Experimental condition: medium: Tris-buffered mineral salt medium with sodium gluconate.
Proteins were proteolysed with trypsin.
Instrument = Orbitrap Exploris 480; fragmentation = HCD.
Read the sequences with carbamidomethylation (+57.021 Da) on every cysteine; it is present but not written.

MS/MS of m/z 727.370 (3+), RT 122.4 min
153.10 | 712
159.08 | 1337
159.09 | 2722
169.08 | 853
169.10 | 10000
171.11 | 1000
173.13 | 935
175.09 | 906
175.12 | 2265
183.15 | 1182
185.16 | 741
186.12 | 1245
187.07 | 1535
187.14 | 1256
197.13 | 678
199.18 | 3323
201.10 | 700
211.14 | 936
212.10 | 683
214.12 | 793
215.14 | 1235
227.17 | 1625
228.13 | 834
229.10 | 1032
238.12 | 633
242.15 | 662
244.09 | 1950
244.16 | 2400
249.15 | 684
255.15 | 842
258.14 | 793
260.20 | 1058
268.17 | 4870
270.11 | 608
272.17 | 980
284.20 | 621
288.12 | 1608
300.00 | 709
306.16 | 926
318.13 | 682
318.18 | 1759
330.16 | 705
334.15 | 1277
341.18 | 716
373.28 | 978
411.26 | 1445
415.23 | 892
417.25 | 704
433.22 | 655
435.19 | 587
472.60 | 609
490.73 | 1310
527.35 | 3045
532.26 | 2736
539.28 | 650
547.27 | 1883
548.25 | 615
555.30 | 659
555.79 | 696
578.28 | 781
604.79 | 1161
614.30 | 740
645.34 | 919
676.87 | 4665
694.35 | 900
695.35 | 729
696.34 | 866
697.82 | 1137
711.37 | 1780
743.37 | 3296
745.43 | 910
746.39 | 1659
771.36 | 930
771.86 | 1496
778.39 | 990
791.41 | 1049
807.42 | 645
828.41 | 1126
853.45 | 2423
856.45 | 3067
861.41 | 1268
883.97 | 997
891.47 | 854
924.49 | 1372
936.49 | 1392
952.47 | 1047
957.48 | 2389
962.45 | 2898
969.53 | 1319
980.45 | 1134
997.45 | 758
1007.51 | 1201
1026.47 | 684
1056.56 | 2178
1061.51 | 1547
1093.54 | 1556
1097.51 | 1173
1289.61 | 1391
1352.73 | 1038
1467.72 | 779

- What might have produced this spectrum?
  {"ILATTLDYPMVTDTLGCAPK": "high"}

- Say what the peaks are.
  {"199.18": "a2", "227.17": "b2", "238.12": "y4 2+", "244.16": "y2", "532.26": "y5", "645.34": "y6", "746.39": "y7", "861.41": "y8", "891.47": "b8", "962.45": "y9", "1061.51": "y10", "1289.61": "y12"}

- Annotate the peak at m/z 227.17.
  It is b2 at m/z 227.17: the first 2 residues (IL), charge 1+.